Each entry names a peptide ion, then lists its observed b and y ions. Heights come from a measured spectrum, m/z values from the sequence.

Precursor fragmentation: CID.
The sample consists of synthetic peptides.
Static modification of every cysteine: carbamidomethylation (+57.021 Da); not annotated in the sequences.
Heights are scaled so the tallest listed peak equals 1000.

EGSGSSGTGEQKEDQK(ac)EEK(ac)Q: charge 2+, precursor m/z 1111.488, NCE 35
1245.60,1000 "y9"
946.43,940 "y16++"
1038.45,850 "b19++"
1559.72,840 "y12"
974.94,590 "y17++"
1046.97,560 "y19++"
859.40,430 "y14++"
1905.79,410 "b18"
1018.46,400 "y18++"
1373.65,380 "y10"
1349.55,370 "b14"
902.91,360 "y15++"
977.38,360 "b11"
1647.71,350 "b16"
1502.70,300 "y11"
1717.79,280 "y14"
745.37,250 "y5"
873.43,210 "y6"
418.16,190 "b5"
1477.60,190 "b15"
988.46,180 "y7"
446.22,160 "y3"
1776.75,140 "b17"
888.88,120 "b17++"
1660.77,120 "y13"
663.26,110 "b8"
553.24,90 "b12++"
849.32,80 "b10"
1804.82,80 "y15"
1948.87,80 "y17"
317.18,70 "y2"
824.36,70 "b16++"
675.28,60 "b14++"
1234.52,60 "b13"
720.28,50 "b9"
830.89,50 "y13++"
575.27,30 "y4"
780.36,30 "y12++"
1891.85,30 "y16"
562.21,20 "b7"

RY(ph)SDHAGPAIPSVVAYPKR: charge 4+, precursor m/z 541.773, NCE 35
370.13,1000 "b5++"
677.90,920 "y13++"
434.16,830 "b7++"
634.37,700 "y5"
405.65,620 "b6++"
508.80,590 "y9++"
574.75,550 "b10++"
433.26,530 "y12+++"
649.39,490 "y12++"
400.27,440 "y3"
716.32,430 "b13++"
713.41,400 "y14++"
1016.59,400 "y9"
518.21,390 "b9++"
563.33,370 "y4"
733.44,330 "y6"
521.63,300 "y15+++"
367.22,290 "y6++"
801.38,260 "b15++"
666.79,240 "b12++"
602.20,230 "b4"
765.86,230 "b14++"
565.34,210 "y10++"
739.26,210 "b5"
282.17,200 "y4++"
510.91,150 "b14+++"
400.91,120 "y11+++"
416.76,90 "y7++"
534.59,90 "b15+++"
867.31,70 "b7"
339.53,60 "y9+++"
383.50,60 "b10+++"
475.95,60 "y14+++"
477.89,60 "b13+++"
669.99,60 "y18+++"
1148.49,60 "b10"
600.86,50 "y11++"
832.50,50 "y7"
175.12,40 "y1"
317.69,40 "y5++"
444.86,40 "b12+++"
460.27,40 "y8++"
810.29,40 "b6"
882.97,40 "y17++"
919.54,40 "y8"
415.85,30 "b11+++"
588.94,30 "b16+++"
663.99,30 "b18+++"
200.64,20 "y3++"
303.21,20 "y2"
377.23,20 "y10+++"
452.27,20 "y13+++"
482.69,20 "b8++"
487.17,20 "b3"
623.27,20 "b11++"
839.46,20 "y16++"
245.15,10 "y6+++"
301.60,10 "b4++"
322.13,10 "b8+++"
621.29,10 "b17+++"
1200.71,10 "y11"

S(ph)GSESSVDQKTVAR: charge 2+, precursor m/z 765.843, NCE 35
702.43,1000 "y6"
610.32,790 "y11++"
817.45,440 "y7"
1003.55,220 "y9"
545.80,210 "y10++"
446.27,200 "y4"
829.26,200 "b8"
1090.59,160 "y10"
574.37,150 "y5"
916.52,120 "y8"
345.22,70 "y3"
246.16,30 "y2"
682.34,30 "y13++"
714.23,30 "b7"
1085.41,30 "b10"
1219.63,30 "y11"
1285.53,30 "b12"
441.10,20 "b4"
502.28,20 "y9++"
528.13,20 "b5"
678.79,20 "b13++"
1186.46,20 "b11"
1356.57,20 "b13"
643.27,10 "b12++"

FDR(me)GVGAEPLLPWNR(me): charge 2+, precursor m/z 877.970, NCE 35
746.92,1000 "y13++"
846.41,470 "b8"
909.53,440 "y7"
1169.63,340 "b11"
586.31,160 "y4"
1322.72,130 "y12"
1166.63,110 "y10"
1566.81,80 "b14"
1056.55,60 "b10"
1038.57,50 "y8"
433.22,40 "b3"
699.39,40 "y5"
717.37,40 "b7"
1109.61,40 "y9"
555.31,30 "y9++"
1265.70,30 "y11"
804.44,20 "y14++"
812.48,20 "y6"
1266.68,20 "b12"
1452.76,20 "b13"
359.19,10 "b7++"
489.26,10 "y3"
528.78,10 "b10++"
585.32,10 "b11++"
589.31,10 "b5"
633.85,10 "b12++"
646.33,10 "b6"
943.46,10 "b9"

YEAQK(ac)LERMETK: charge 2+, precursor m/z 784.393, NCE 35
638.34,1000 "y10++"
664.34,300 "y5"
702.86,220 "y11++"
248.16,190 "y2"
1320.63,190 "b10"
906.47,160 "y7"
293.11,130 "b2"
508.24,120 "y4"
1060.54,110 "b8"
530.77,100 "b8++"
538.79,100 "y8++"
1076.58,100 "y8"
1404.72,80 "y11"
662.31,70 "b5"
793.39,70 "y6"
596.29,60 "b9++"
904.44,60 "b7"
364.15,50 "b3"
1191.58,50 "b9"
602.82,40 "y9++"
660.82,40 "b10++"
1421.67,40 "b11"
377.20,30 "y3"
397.20,30 "y6++"
492.21,30 "b4"
1204.64,30 "y9"
1275.67,20 "y10"
388.20,10 "b6++"

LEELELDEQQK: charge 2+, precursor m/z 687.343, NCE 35
760.38,1000 "y6"
647.30,890 "y5"
889.43,880 "y7"
1131.55,520 "y9"
842.41,500 "b7"
1002.51,470 "y8"
614.30,450 "b5"
727.39,430 "b6"
532.27,410 "y4"
372.18,330 "b3"
243.13,260 "b2"
485.26,260 "b4"
1227.57,250 "b10"
971.46,190 "b8"
403.23,120 "y3"
1099.52,120 "b9"
566.28,110 "y9++"
630.80,100 "y10++"
501.76,60 "y8++"
275.17,40 "y2"
1260.60,30 "y10"

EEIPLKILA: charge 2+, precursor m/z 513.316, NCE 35
654.45,1000 "y6"
469.23,620 "b4"
327.73,390 "y6++"
372.18,270 "b3"
259.09,120 "b2"
355.71,100 "b6++"
203.14,90 "y2"
767.54,90 "y7"
444.32,80 "y4"
384.27,70 "y7++"
823.49,50 "b7"
316.22,30 "y3"
557.40,30 "y5"
582.31,30 "b5"
936.58,30 "b8"
448.79,20 "y8++"
896.58,20 "y8"
279.20,10 "y5++"
412.25,10 "b7++"

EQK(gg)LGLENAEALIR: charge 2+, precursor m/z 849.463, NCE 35
1085.59,1000 "y10"
915.49,430 "y8"
1198.68,420 "y11"
720.91,330 "y12++"
786.45,300 "y7"
472.32,210 "y4"
783.44,190 "b6"
601.37,150 "y5"
672.40,140 "y6"
1028.57,140 "y9"
401.29,130 "y3"
500.25,120 "b3"
288.20,90 "y2"
613.33,50 "b4"
1523.81,50 "b13"
912.48,30 "b7"
1226.60,30 "b10"
1410.72,30 "b12"
1440.82,30 "y12"
670.35,20 "b5"
1097.56,20 "b9"
1297.64,20 "b11"
1026.52,10 "b8"